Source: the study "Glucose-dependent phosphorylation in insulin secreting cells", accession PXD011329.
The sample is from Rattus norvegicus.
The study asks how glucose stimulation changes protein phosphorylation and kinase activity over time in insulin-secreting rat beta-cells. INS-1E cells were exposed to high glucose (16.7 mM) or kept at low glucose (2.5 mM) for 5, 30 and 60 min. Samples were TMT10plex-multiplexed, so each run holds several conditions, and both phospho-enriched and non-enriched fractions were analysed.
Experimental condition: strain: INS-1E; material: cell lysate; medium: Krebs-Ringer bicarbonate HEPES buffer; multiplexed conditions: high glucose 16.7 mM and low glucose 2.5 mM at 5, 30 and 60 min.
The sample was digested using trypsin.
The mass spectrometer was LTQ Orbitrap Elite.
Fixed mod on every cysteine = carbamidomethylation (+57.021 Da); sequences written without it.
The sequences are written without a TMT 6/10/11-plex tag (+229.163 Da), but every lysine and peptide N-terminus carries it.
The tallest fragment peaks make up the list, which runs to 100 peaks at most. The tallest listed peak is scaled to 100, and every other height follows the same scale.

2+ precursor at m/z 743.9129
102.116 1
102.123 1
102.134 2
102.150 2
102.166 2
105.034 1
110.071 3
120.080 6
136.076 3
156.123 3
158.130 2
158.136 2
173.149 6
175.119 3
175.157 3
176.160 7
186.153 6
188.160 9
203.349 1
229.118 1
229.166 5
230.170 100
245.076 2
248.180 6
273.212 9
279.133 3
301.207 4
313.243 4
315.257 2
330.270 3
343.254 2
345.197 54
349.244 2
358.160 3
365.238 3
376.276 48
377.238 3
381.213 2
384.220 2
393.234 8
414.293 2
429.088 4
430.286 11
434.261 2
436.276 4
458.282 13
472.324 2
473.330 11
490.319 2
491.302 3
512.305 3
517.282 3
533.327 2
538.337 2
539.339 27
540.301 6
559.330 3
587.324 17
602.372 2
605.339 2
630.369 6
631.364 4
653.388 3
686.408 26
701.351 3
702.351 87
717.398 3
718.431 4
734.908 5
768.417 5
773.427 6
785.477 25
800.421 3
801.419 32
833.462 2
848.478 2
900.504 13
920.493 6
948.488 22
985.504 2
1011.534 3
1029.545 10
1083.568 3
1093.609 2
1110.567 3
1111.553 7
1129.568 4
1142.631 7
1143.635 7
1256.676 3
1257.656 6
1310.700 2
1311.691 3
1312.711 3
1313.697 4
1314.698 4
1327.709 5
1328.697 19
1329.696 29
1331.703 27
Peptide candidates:
#1 DIEDVFYK [very high, 99%]
Modifications: only the fixed ones; Chemical formula: C64[13C]8H109N11[15N]2O20; Precursor mass error: -0.6 ppm; Explained intensity: 63%; Backbone bonds with an ion: 7 of 7; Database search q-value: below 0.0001; Measured neutral mass: 1485.811 Da; Residues the ladder does not order: none
Marked peaks:
120.08  imm(F)
136.08  imm(Y)
230.17  cleaved tag
245.08  internal ED
345.20  b1
358.16  internal IED
376.28  y1
430.29  a2
458.28  b2
539.34  y2
559.33  a3
587.32  b3
686.41  y3
702.35  b4
734.91  p-H2O++
773.43  a5
785.48  y4
801.42  b5
900.50  y5
920.49  a6
948.49  b6
1011.53  y6-H2O
1029.55  y6
1111.55  b7
1142.63  y7
1143.64  y7 isotope